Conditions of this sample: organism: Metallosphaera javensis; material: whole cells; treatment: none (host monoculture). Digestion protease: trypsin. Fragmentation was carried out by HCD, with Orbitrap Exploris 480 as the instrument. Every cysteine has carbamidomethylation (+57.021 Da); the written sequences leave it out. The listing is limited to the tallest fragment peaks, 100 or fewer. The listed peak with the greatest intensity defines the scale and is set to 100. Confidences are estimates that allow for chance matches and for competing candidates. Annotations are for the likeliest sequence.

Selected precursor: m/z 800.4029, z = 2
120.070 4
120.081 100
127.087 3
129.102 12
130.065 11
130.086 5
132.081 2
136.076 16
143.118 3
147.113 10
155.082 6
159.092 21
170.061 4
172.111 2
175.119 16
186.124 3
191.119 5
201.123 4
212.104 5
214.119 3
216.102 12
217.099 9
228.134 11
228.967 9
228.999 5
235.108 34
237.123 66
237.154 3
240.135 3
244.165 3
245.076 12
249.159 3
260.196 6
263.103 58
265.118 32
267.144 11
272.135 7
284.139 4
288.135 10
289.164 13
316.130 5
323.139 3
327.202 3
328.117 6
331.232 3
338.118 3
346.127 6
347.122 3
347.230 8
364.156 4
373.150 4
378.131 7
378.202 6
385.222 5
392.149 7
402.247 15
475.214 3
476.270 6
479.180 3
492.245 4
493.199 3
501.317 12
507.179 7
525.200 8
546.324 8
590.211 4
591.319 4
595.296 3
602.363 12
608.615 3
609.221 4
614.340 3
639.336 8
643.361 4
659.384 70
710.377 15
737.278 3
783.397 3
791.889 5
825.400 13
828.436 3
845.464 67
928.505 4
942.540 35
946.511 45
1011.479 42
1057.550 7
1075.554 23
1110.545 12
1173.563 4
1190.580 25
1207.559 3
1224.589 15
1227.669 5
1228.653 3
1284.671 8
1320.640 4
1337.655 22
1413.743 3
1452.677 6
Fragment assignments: 147.113 y1 +K; 260.196 y2 +L; 331.232 y3 +A; 546.324 y5 +SQ; 942.540 y8 +PWL; 1227.669 y11 +PGM; 614.340 y11^2+; 1284.671 y12 +G; 1413.743 y13 +E; 316.130 b2 +WE; 373.150 b3 +G; 129.102 y1-H2O; 130.086 y1-NH3; 288.135 a2; 791.889 precursor-NH3^2+; 159.092 Imm-W
Top candidate: WEGPGMPWLSQALK
ID confidence: fairly confident
PTMs: none
Elemental formula: C75H110N18O19S
Theoretical neutral mass: 1598.7915 Da
Matched intensity: 12%
Cleavages seen: 8 of 13
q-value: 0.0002
Measured neutral mass: 1598.791 Da
Residues whose order the peaks leave open: P4-M6, P7-L9, S10-Q11
Further peaks fit a co-eluting peptide: FDFDETWGTVINR (2+, m/z 800.38): 175.119 y1; 263.103 b2; 289.164 y2; 402.247 y3; 501.317 y4; 525.200 b4; 602.363 y5; 659.384 y6; 845.464 y7; 946.511 y8; 1075.554 y9; 1190.580 y10; 1337.655 y11; 1452.677 y12